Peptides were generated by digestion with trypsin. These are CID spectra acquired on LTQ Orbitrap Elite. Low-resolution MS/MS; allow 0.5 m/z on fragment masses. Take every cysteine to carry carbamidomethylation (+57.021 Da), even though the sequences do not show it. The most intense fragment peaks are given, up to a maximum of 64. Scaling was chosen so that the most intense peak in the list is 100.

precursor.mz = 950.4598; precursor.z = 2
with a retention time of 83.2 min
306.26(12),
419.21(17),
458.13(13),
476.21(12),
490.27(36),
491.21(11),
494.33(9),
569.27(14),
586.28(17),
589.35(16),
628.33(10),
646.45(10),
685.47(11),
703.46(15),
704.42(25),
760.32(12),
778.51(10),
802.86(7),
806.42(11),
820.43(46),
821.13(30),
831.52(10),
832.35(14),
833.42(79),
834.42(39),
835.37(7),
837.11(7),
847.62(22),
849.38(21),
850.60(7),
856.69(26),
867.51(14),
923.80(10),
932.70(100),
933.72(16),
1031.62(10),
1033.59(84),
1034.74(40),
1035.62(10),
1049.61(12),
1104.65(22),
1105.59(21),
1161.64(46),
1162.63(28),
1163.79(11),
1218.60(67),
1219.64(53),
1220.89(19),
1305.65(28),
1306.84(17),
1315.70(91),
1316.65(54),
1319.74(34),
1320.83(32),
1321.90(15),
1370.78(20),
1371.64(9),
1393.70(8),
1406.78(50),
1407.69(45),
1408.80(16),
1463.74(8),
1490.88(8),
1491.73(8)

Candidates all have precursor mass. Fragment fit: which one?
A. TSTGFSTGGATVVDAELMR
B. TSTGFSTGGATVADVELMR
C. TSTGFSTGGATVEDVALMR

Which one? C, TSTGFSTGGATVEDVALMR.

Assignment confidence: almost certain
Ion assignments:
mz,ion
306.26,y2+
419.21,y3+
490.27,y4+
589.35,y5+
704.42,y6+
833.42,y7+
932.70,y8+
1033.59,y9+
1104.65,y10+
1161.64,y11+
1218.60,y12+
1319.74,y13+
1406.78,y14+
856.69,y17++
494.33,b5+
867.51,b10+
847.62,y17-H2O++
476.21,b5-H2O+
849.38,b10-H2O+
1049.61,b12-H2O+
1463.74,b16-H2O+
491.21,y4+ isotope
834.42,y7+ isotope
933.72,y8+ isotope
1034.74,y9+ isotope
1162.63,y11+ isotope
1219.64,y12+ isotope
1320.83,y13+ isotope
1407.69,y14+ isotope